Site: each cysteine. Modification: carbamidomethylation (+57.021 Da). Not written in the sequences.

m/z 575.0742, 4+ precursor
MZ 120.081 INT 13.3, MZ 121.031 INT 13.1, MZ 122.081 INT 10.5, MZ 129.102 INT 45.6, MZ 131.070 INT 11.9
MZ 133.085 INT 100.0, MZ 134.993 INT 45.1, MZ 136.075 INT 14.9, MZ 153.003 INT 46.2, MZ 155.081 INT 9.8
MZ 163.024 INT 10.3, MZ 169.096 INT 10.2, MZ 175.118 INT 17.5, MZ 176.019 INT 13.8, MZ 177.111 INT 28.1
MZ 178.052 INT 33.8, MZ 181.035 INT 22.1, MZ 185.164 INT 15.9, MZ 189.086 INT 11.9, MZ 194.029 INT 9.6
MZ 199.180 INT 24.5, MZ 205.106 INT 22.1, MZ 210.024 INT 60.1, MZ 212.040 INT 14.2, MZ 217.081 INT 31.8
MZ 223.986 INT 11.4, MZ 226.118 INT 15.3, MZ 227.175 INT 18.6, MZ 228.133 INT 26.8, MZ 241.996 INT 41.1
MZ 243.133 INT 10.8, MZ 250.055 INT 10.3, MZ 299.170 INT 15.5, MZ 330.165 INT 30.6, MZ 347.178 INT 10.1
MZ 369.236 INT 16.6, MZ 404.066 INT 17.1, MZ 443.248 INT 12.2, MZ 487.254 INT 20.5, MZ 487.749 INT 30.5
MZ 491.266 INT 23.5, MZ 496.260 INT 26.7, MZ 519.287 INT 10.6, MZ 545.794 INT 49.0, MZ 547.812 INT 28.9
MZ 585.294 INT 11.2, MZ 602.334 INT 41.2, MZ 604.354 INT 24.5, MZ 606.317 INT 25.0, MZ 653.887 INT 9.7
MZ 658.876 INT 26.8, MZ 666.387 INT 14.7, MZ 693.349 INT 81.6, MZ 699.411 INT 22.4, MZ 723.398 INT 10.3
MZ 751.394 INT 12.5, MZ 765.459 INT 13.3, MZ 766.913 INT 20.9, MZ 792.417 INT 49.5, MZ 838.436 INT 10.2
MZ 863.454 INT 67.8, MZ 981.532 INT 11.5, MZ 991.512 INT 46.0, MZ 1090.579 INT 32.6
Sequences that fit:
1. KKPAGPSVSELIVQAVSSSKER (99%)
PTMs: none | Mass error: -3.2 ppm | Explained intensity: 60% | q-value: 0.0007 | Species: Mus musculus | Measured neutral mass: 2296.268 Da | Stretches of unproven order: P3-S7, S19-E21
Peak identities: 175.12 -> y1+ | 519.29 -> y4+ | 606.32 -> y5+ | 693.35 -> y6+ | 347.18 -> y6++ | 792.42 -> y7+ | 863.45 -> y8+ | 991.51 -> y9+ | 496.26 -> y9++ | 1090.58 -> y10+ | 545.79 -> y10++ | 602.33 -> y11++ | 658.88 -> y12++ | 723.40 -> y13++ | 766.91 -> y14++ | 129.10 -> b2++ | 666.39 -> b7+ | 765.46 -> b8+ | 981.53 -> b10+ | 491.27 -> b10++ | 547.81 -> b11++ | 604.35 -> b12++ | 653.89 -> b13++ | 487.25 -> y9-H2O++ | 487.75 -> y9-NH3++ | 155.08 -> int(GP) | 169.10 -> int(PA) | 189.09 -> int(SE-CO) | 199.18 -> int(LI-CO) | 217.08 -> int(SE) | 226.12 -> int(PAG) | 227.18 -> int(LI) | 228.13 -> int(VQ) | 243.13 -> int(EL) | 299.17 -> int(VQA) | 330.17 -> int(SEL) | 443.25 -> int(SELI)

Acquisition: Sample: Mus musculus. Sample details: material: testis lysate; treatment: control immunoprecipitation with rabbit IgG. The protease here was trypsin. Fragmentation: HCD; instrument: LTQ Orbitrap Elite.